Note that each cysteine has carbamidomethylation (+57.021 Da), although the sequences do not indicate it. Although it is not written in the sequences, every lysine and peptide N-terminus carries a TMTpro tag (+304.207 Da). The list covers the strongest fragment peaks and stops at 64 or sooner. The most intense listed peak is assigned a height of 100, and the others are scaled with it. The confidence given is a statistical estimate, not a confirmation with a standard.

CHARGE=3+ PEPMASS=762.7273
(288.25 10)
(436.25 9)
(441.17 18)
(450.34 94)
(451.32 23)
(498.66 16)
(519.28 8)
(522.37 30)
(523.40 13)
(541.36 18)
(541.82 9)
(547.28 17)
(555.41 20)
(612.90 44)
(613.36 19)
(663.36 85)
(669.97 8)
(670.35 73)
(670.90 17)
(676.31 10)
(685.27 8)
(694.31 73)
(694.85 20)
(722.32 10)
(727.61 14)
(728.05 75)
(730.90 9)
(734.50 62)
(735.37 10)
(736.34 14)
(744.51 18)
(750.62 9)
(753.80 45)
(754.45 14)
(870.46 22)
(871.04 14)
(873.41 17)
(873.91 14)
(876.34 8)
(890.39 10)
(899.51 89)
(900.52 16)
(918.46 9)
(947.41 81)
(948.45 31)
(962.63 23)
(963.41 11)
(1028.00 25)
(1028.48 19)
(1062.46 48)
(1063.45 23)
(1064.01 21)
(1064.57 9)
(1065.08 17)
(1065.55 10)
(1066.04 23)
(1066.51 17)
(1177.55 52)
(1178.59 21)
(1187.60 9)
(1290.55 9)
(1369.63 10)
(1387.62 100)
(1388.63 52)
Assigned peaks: [(547.28, "y4"), (676.31, "y5"), (890.39, "y7"), (947.41, "y8"), (1062.46, "y9"), (1177.55, "y10"), (1290.55, "y11"), (1387.62, "y12"), (694.31, "y12++"), (519.28, "b2"), (663.36, "b4"), (899.51, "b6"), (450.34, "b6++"), (555.41, "b8++"), (612.90, "b9++"), (670.35, "b10++"), (870.46, "b14++"), (1028.00, "b16++"), (873.41, "y7-NH3"), (1369.63, "y12-H2O"), (685.27, "y12-H2O++"), (876.34, "y16-NH3++"), (744.51, "b5-H2O"), (900.52, "b6 isotope"), (948.45, "y8 isotope"), (1063.45, "y9 isotope"), (1178.59, "y10 isotope"), (1388.63, "y12 isotope")]
Peptide candidates:
1) TISGVHPIDDGTIEWEGR [99%]
Mods: only the fixed ones
Elemental formula: C94[13C]7H157N25[15N]2O33
From protein: Various polyols ABC transporter, ATP-binding component (KY5_6184, A0A291QHY3)
Protein positions: 54-71
Protein's organism: Streptomyces formicae
Stretches of unproven order: T1-I2, S3-G4, V5-H6, T12-I13, W15-E16, G17-R18

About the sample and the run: Biological source: Streptomyces formicae. Sample details: material: whole-cell biomass; medium: SFM agar; time: 5 days growth. Protease for the digest: trypsin. Mass spectrometer: Orbitrap Eclipse. Fragmentation method: CID. Fragment tolerance: 0.5 m/z.